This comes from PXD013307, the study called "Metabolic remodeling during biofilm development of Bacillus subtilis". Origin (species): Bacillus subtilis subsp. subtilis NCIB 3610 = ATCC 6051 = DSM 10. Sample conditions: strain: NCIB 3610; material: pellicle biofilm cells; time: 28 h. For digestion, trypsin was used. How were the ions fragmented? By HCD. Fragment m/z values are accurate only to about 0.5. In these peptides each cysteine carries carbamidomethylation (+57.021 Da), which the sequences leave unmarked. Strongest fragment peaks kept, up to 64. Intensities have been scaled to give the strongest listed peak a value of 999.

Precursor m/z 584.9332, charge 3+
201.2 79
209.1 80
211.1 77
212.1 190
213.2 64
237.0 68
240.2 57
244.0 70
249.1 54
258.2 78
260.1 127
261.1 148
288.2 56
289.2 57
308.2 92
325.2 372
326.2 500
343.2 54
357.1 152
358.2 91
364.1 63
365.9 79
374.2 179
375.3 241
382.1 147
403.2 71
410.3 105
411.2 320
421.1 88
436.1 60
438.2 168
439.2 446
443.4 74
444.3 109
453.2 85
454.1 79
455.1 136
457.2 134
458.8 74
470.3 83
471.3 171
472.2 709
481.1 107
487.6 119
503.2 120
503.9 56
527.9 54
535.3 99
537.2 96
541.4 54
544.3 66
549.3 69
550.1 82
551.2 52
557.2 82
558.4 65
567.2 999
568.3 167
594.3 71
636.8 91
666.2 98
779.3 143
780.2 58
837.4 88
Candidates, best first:
1. DEHVLNEHLETCEK [confident, 99%]
Chemical formula: C72H113N21O28S; Error: -0.4 ppm; Intensity explained: 18%; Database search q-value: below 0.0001; Protein's organism: Bacillus subtilis
Assignments: 364.1 = b3-H2O; 382.1 = b3; 410.3 = b7-H2O²⁺; 436.1 = y3; 453.2 = a4; 458.8 = y7²⁺; 481.1 = b4; 487.6 = b8²⁺; 535.3 = b9-H2O²⁺; 537.2 = y4; 544.3 = b9²⁺; 594.3 = b5; 636.8 = y10²⁺; 666.2 = y5; 779.3 = y6; 780.2 = y6 isotope; 837.4 = b7